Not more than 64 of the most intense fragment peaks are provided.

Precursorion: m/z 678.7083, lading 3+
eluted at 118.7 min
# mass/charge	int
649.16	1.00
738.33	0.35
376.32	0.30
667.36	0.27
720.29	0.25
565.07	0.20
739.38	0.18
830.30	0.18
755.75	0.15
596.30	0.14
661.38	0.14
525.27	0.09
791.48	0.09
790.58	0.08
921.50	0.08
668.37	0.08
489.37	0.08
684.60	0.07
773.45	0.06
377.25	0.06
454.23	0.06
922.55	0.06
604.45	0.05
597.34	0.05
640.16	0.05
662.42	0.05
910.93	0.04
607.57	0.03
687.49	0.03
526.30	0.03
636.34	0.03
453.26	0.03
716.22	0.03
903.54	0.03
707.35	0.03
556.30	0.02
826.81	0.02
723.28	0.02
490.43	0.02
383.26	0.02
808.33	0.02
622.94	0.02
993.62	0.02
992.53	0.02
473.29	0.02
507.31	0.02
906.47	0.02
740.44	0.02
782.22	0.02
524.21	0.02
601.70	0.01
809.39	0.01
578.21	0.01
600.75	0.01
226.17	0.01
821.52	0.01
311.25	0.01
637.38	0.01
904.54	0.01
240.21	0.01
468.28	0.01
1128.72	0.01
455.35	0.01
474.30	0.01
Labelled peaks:
376.32,y1 +K[TMT6plex]
489.37,y2 +I
604.45,y3 +D
661.38,y4 +G
790.58,y5 +E
903.54,y6 +L
565.07,y8++ +PQ
649.16,y10++ +PA
684.60,y11++ +A
755.75,y13++ +AA
383.26,b4
454.23,b5 +A
525.27,b6 +A
596.30,b7 +A
667.36,b8 +A
738.33,b9 +A
906.47,b11 +PA
622.94,b14++ +PQL
687.49,b15++ +E
830.30,b18++ +GDI
720.29,y12++ or b9-H2O
377.25,y1 iso1
455.35,b5 iso1
490.43,y2 iso1
526.30,b6 iso1
597.34,b7 iso1
662.42,y4 iso1
668.37,b8 iso1
739.38,b9 iso1
904.54,y6 iso1
Putative IDs:
#1 [Acetyl]-ATPAAAAAAPAPQLEGDIK[TMT6plex] [confident, 99%]
Modifications: acetylation on the N-terminus and a TMT 6/10/11-plex tag on K19; Molecular formula: C87[13C]4H149N22[15N]O29; Precursor error: +1.7 ppm; Source protein: WSKP1 protein (PAPYR_6007, A0ABQ8UGE2); Position in protein: 2-20; Organism: Paratrimastix pyriformis; Observed mass: 2033.103 Da

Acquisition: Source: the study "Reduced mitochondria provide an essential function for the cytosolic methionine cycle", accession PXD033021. In terms of species, the sample is from Paratrimastix pyriformis. Sample details: material: cells; tmt channels: differential centrifugation subcellular fractions (LOPIT). Enzyme: trypsin. Fragmentation was carried out by CID, with Orbitrap Fusion as the instrument. Fragment m/z values are accurate only to about 0.5.